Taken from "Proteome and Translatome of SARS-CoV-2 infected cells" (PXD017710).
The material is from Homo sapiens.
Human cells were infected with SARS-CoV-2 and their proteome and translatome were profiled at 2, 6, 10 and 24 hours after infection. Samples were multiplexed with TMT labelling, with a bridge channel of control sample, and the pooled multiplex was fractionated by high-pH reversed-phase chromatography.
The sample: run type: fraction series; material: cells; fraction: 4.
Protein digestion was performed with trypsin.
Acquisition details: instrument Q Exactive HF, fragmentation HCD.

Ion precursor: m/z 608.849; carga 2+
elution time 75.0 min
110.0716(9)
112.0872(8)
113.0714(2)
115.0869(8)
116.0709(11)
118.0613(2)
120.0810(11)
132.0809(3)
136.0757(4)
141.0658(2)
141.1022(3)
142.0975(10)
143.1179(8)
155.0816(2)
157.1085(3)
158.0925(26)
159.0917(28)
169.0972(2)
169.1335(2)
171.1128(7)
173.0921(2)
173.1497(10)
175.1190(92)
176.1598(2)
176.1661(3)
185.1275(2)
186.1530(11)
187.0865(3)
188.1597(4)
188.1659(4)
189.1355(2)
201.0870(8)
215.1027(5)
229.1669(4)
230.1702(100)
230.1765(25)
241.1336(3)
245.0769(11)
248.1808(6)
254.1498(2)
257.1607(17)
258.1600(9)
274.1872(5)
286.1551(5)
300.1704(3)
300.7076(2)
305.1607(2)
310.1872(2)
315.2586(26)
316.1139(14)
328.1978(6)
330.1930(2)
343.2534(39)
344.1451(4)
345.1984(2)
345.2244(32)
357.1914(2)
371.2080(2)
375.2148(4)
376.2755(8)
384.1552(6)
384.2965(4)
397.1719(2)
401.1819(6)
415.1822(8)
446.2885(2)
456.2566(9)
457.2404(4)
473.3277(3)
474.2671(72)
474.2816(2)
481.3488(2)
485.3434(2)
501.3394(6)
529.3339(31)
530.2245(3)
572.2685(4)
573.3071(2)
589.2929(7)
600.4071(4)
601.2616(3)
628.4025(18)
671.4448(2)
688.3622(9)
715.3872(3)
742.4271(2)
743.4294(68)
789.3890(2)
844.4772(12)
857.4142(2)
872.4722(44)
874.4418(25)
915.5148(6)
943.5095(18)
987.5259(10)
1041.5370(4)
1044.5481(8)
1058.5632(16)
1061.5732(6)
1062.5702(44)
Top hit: (tmt)-LWVDEAVR
Confidence in the match: almost certain
Modifications: a TMT 6/10/11-plex tag on the N-terminus | Elemental formula: C53[13C]4H90N13[15N]O15 | Monoisotopic mass: 1215.6815 Da | Explained intensity: 73% | Bonds covered: 7 of 7 | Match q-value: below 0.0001 | Protein's organism: Homo sapiens | Precursor neutral mass: 1215.683 Da
Interpreted peaks:
y1: 175.1190
y2: 274.1872
y3: 345.2244
y4: 474.2671
y5: 589.2929
y6: 688.3622
y7: 874.4418
b1: 343.2534
b2: 529.3339
b3: 628.4025
b4: 743.4294
b5: 872.4722
b6: 943.5095
y1-H2O: 157.1085
y1-NH3: 158.0925
y2-NH3: 257.1607
y3-NH3: 328.1978
y4-H2O: 456.2566
y4-NH3: 457.2404
y5-NH3: 572.2685
y7-NH3: 857.4142
a1: 315.2586
a2: 501.3394
a3: 600.4071
a5: 844.4772
a6: 915.5148
int(AV-CO): 143.1179
int(AV): 171.1128
int(EA-CO): 173.0921
int(EA): 201.0870
int(VD): 215.1027
int(DE): 245.0769
int(WV-CO): 258.1600
int(WV): 286.1551
int(DEA): 316.1139
int(VDE): 344.1451
int(WVD): 401.1819
int(VDEA): 415.1822
int(WVDE): 530.2245
imm R-NH3: 112.0872
imm W: 159.0917
tag ion: 230.1702